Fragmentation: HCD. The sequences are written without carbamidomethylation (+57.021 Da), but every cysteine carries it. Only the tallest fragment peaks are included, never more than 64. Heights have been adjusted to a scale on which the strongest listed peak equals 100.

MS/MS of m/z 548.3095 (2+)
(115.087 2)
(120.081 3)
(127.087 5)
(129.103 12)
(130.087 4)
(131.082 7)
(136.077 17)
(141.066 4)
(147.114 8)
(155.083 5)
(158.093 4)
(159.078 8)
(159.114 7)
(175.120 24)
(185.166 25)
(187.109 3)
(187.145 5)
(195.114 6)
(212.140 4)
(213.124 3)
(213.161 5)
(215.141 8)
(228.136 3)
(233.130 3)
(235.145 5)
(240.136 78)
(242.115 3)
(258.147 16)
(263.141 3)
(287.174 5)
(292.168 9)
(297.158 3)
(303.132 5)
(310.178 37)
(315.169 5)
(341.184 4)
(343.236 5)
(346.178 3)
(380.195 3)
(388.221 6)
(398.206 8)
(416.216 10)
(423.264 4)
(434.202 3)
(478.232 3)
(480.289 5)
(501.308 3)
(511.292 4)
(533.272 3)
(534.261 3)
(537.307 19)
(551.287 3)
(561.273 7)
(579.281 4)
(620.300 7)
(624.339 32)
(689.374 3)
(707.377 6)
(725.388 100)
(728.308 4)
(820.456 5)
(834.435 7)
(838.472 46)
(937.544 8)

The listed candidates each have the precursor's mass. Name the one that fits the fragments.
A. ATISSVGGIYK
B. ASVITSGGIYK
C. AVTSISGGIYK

B, which is ASVITSGGIYK.

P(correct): 99%
Interpreted peaks:
y(7): 725.39
b(3)-18: 240.14
y(8): 838.47
y(2): 310.18
y(6): 624.34
VI-28 internal: 185.17
y(5): 537.31
Y immonium: 136.08
b(3): 258.15
y(1)-18: 129.10
y(2)-18: 292.17
b(2): 159.08
y(1): 147.11
y(9): 937.54
IT internal: 215.14
a(2): 131.08
SV-28 internal: 159.11
y(7)-18: 707.38
y(4): 480.29
VI internal: 213.16
IT-28 internal: 187.15
y(8)-18: 820.46
SGGI internal: 315.17
TSGG internal: 303.13
y(3): 423.26
y(1)-17: 130.09
b(2)-18: 141.07
GGI internal: 228.14
SV internal: 187.11